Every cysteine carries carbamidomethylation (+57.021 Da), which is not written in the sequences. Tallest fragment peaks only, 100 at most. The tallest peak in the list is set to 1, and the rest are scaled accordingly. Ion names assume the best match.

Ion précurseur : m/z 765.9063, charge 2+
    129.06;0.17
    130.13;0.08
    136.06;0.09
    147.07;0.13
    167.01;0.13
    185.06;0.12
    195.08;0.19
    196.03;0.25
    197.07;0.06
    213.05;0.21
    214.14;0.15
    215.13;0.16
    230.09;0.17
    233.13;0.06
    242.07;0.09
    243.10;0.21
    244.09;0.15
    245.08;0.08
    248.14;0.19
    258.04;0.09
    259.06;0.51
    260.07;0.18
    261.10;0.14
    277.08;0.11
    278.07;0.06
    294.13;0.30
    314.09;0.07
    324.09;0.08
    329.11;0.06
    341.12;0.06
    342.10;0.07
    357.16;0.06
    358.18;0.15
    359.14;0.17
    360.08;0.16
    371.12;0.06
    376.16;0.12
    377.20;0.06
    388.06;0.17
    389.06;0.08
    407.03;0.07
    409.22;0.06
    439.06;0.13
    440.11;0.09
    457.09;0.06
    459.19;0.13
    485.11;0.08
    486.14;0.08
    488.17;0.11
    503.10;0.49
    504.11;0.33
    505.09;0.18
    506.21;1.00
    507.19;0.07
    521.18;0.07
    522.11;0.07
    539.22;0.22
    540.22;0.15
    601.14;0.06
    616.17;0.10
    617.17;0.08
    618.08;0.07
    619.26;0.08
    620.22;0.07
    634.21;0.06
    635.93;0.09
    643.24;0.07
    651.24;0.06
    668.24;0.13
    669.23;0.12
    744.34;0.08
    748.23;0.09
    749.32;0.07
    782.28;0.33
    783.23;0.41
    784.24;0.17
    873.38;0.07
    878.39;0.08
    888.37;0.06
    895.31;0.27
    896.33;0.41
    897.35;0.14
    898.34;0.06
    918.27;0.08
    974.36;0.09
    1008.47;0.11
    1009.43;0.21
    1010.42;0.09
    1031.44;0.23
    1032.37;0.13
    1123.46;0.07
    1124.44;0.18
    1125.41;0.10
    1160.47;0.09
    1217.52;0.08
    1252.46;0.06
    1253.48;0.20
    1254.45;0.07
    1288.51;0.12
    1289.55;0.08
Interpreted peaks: 129.06 is y1-H2O, 147.07 is y1, 215.13 is a2, 242.07 is y2-H2O, 243.10 is b2, 314.09 is b3, 388.06 is y3, 459.19 is y4, 539.22 is b6-H2O, 643.24 is y6, 744.34 is y7, 873.38 is y8, 888.37 is b9, 974.36 is y9, 1031.44 is y10, 1032.37 is y10 13C, 1160.47 is y11, 1217.52 is y12, 1253.48 is b13-H2O, 1288.51 is y13, 1289.55 is y13 13C
Best match: IEAGEGTETAIAQIK, 99%
Modifications: none; Monoisotopic mass: 1529.7937 Da; Explained intensity: 19%; Bonds covered: 11 of 14; Protein match: C2H2-type domain-containing protein (A0A913WR27); Location: 505-519; Precursor neutral mass: 1529.798 Da; Order not shown by the fragments: I1-E2, A10-I11, Q13-I14

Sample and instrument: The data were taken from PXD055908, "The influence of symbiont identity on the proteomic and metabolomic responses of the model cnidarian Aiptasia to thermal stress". Sample: Exaiptasia diaphana. The peptides result from digestion with trypsin. Spectra from Orbitrap Fusion Lumos, fragmentation method HCD. Fragment tolerance: 0.5 m/z.